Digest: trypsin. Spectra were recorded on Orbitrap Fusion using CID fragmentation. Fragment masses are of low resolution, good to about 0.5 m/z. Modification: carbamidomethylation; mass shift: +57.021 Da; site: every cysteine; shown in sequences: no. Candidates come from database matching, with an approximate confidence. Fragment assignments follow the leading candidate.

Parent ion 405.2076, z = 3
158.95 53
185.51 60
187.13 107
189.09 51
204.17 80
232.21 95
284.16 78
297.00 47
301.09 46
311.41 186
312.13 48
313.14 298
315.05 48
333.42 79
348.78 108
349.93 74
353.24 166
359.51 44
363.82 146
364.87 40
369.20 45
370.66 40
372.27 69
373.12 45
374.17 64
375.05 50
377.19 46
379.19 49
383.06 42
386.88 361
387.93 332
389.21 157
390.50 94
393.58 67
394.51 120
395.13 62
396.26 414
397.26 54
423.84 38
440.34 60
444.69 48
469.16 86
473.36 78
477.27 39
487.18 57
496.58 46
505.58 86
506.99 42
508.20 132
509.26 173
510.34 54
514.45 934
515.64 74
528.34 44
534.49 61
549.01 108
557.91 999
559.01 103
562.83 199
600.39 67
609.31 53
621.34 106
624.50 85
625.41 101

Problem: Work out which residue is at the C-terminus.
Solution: Arginine (R)

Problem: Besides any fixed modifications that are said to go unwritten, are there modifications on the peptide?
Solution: No modification to report.

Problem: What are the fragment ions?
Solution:
y2 +GR	232.21
y4 +TG	390.50
y10++	514.45
y11++ +S	557.91
b2 +VS	187.13
b6	624.50
b6++	313.14
y11-H2O++	549.01

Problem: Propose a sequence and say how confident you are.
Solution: VSGNEHLSTGGR 95%